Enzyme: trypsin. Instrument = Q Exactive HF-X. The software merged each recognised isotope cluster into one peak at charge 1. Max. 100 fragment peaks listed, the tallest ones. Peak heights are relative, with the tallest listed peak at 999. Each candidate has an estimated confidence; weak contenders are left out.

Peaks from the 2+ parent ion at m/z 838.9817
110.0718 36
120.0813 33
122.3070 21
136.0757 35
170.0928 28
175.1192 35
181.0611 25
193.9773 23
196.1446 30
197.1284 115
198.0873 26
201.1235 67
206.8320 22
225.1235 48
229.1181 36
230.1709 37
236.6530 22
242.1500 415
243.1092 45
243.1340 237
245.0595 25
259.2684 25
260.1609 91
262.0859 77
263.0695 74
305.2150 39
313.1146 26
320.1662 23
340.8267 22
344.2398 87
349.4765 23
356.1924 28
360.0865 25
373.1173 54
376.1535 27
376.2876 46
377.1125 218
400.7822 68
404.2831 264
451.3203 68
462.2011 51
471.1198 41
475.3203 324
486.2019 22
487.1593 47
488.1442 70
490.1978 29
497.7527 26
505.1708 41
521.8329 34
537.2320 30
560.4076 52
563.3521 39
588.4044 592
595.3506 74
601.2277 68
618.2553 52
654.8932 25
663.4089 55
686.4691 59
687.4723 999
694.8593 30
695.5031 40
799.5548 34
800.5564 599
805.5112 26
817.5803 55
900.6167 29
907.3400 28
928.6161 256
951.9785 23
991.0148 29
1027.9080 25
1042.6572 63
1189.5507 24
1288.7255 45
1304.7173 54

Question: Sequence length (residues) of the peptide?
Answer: The peptide is 12 residues long.

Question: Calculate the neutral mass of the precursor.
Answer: That works out to 1675.949 Da: (m/z − 1.00728) × 2.

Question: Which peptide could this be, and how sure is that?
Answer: [TMTpro]-VAIVLQNM[Oxidation]DIQI
Confidence: 99%

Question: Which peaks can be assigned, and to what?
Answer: y2 = 260.1609; b1 = 404.2831; b2 = 475.3203; b3 = 588.4044; b4 = 687.4723; b5 = 800.5564; b6 = 928.6161; b7 = 1042.6572; b9 = 1304.7173; y2-H2O = 242.1500; y2-NH3 = 243.1340; a1 = 376.2876; a3 = 560.4076; a6 = 900.6167; internal DI-CO = 201.1235; internal DI = 229.1181; internal QN = 243.1092; internal NM[Oxidation] = 262.0859; internal M[Oxidation]D = 263.0695; internal LQN = 356.1924; internal M[Oxidation]DI = 376.1535; internal NM[Oxidation]D = 377.1125; internal NM[Oxidation]DI = 490.1978; internal QNM[Oxidation]D = 505.1708; intact tag = 305.2150

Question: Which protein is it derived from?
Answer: 1,4-alpha-glucan-branching enzyme-like (LOC103054599, A0A9F2R3F0), residues 173 to 184.